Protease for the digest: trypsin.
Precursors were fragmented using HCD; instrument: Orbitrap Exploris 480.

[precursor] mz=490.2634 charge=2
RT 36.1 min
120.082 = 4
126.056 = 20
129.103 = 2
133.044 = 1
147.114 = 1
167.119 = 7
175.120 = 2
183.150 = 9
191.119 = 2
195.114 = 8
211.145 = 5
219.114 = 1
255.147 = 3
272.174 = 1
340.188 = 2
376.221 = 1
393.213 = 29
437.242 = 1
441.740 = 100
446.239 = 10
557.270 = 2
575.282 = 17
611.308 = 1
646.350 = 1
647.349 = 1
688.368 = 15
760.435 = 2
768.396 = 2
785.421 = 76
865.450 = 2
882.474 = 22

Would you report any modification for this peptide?
No, nothing to report.

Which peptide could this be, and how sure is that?
PPPLESSPR (confidence 99%)

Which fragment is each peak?
441.740 y8^2; 785.421 y7; 393.213 y7^2; 882.474 y8; 575.282 y5; 688.368 y6; 446.239 y4; 183.150 internal-PL-CO; 195.114 b2; 167.119 a2; 211.145 internal-PL; 255.147 y2-NH3; 175.120 y1; 865.450 y8-NH3; 340.188 internal-PLE; 557.270 y5-H2O; 768.396 y7-NH3; 437.242 internal-PPLE; 272.174 y2; 611.308 internal-PPLESS

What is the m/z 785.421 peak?
The ion y7 accounts for m/z 785.421: the last 7 residues (PLESSPR), charge 1+.

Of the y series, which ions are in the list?
y1, y2, y4, y5, y6, y7 and y8.

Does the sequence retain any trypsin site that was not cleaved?
No, none.